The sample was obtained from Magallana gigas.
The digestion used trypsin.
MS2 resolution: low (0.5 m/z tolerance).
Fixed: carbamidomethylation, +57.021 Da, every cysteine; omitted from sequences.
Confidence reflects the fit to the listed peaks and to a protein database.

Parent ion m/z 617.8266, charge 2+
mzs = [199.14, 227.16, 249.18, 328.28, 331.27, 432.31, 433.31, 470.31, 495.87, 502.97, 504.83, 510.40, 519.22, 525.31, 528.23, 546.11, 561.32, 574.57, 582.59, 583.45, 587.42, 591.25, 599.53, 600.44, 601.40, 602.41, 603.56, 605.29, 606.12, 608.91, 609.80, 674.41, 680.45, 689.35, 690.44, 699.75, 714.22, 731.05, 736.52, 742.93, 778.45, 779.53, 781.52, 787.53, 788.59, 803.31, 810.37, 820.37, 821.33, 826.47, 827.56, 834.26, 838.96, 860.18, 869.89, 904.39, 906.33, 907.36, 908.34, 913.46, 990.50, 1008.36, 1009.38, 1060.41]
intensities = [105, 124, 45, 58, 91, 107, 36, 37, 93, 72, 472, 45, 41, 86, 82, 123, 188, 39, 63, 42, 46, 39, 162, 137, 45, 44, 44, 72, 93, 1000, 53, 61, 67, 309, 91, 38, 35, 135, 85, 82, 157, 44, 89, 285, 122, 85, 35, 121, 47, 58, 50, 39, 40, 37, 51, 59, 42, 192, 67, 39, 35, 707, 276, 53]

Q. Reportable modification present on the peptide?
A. No, there is none to report.

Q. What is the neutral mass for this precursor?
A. In daltons, 1233.639, from (m/z − 1.00728) × 2.

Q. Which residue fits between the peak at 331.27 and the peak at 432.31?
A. Gap of 101.04 observed, consistent with residue mass 101.05 for threonine (T).

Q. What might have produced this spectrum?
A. LITSMQETGVR
Conf.: 99%
Competing matches: none in contention

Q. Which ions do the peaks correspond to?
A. 608.91 is precursor-H2O²⁺, 1008.36 is y9, 504.83 is y9²⁺, 689.35 is y6, 1009.38 is y9 isotope, 907.36 is y8, 561.32 is y5, 227.16 is b2, 546.11 is b5, 820.37 is y7, 432.31 is y4, 199.14 is a2, 495.87 is y9-H2O²⁺, 331.27 is y3, 690.44 is y6 isotope, 803.31 is b7, 528.23 is b5-H2O, 908.34 is y8 isotope, 674.41 is b6, 904.39 is b8, 328.28 is b3, 1060.41 is b10, 821.33 is y7 isotope, 433.31 is y4 isotope, 990.50 is y9-H2O

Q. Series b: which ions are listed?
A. b2, b3, b5, b6, b7, b8 and b10.

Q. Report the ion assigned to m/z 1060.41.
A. That's b10 at m/z 1060.41, in other words the first 10 residues (LITSMQETGV), charge 1+.